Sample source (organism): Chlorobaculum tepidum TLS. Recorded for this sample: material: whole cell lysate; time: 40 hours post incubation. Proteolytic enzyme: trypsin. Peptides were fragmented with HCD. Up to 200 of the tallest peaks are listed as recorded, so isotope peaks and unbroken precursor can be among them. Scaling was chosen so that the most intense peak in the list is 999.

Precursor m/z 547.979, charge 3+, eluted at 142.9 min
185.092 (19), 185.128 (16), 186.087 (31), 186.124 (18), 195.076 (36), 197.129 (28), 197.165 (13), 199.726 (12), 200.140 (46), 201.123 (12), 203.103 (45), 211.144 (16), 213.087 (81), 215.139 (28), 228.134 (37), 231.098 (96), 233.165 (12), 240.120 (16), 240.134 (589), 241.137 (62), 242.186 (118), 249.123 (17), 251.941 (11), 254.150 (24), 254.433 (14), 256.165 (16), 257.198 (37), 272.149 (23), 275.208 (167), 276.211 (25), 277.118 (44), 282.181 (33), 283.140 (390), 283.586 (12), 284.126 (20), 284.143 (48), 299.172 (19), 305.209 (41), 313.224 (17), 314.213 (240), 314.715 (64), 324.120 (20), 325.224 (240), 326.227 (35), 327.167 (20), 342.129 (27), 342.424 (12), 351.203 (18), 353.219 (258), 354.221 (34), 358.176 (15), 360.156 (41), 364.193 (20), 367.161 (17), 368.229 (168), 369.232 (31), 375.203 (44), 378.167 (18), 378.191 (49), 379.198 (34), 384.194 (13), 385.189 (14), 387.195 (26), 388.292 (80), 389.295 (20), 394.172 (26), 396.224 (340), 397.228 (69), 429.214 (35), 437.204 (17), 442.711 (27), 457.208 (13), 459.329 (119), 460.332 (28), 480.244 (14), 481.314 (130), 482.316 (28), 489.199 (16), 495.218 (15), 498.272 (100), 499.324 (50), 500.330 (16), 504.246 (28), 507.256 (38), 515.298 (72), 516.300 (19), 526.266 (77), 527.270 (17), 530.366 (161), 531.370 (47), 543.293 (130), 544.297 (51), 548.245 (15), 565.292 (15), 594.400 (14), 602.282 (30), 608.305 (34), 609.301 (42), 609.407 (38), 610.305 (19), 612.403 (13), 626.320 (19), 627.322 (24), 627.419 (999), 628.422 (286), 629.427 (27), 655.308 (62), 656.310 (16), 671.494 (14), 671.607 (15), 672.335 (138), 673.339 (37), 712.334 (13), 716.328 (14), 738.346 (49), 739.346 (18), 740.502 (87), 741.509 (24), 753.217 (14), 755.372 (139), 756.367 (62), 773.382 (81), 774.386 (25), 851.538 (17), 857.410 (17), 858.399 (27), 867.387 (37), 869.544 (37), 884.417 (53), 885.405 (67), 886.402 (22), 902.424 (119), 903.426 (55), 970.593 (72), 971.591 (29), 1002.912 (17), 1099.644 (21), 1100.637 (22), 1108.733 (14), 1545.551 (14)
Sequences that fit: {"PANLFETEIPAALKK": "secure, 99%"}
Chemical formula: C76H124N18O22
Backbone bonds with an ion: 11 of 14
Protein: Pyruvate, phosphate dikinase (ppd, Q8KBV0)
Protein positions: 74-88
Taxon: Chlorobaculum tepidum
Assigned peaks:
m/z 185.128: int(AL)
m/z 186.087: int(AN)
m/z 200.140: int(NL-CO)
m/z 203.103: int(ET-CO)
m/z 211.144: int(IP)
m/z 213.087: int(ET-H2O)
m/z 228.134: int(NL)
m/z 231.098: int(ET)
m/z 240.134: int(PAA)
m/z 241.137: int(PAA) M+1
m/z 242.186: int(LK)
m/z 249.123: int(FE-CO)
m/z 256.165: int(AAL)
m/z 257.198: y2-H2O
m/z 275.208: y2
m/z 276.211: y2 M+1
m/z 277.118: int(FE)
m/z 282.181: int(IPA)
m/z 283.140: b3
m/z 284.143: b3 M+1
m/z 299.172: int(ANL)
m/z 313.224: int(ALK)
m/z 314.213: y6^2
m/z 314.715: y6^2 M+1
m/z 353.219: int(IPAA)
m/z 354.221: int(IPAA) M+1
m/z 360.156: int(FET-H2O)
m/z 368.229: a4
m/z 369.232: a4 M+1
m/z 375.203: int(NLF)
m/z 378.167: int(FET)
m/z 388.292: y3
m/z 389.295: y3 M+1
m/z 396.224: b4
m/z 397.228: b4 M+1
m/z 459.329: y4
m/z 460.332: y4 M+1
m/z 481.314: int(PAALK)
m/z 482.316: int(PAALK) M+1
m/z 504.246: int(NLFE)
m/z 515.298: a5
m/z 516.300: a5 M+1
m/z 526.266: b5-NH3
m/z 527.270: b5-NH3 M+1
m/z 530.366: y5
m/z 531.370: y5 M+1
m/z 543.293: b5
m/z 544.297: b5 M+1
m/z 627.419: y6
m/z 628.422: y6 M+1
m/z 629.427: y6 M+2
m/z 655.308: b6-NH3
m/z 656.310: b6-NH3 M+1
m/z 672.335: b6
m/z 673.339: b6 M+1
m/z 740.502: y7
m/z 741.509: y7 M+1
m/z 755.372: b7-H2O
m/z 773.382: b7
m/z 774.386: b7 M+1
m/z 851.538: y8-H2O
m/z 869.544: y8
m/z 884.417: b8-H2O
m/z 885.405: b8-NH3
m/z 886.402: b8-NH3 M+1
m/z 902.424: b8
m/z 903.426: b8 M+1
m/z 970.593: y9
m/z 971.591: y9 M+1
m/z 1099.644: y10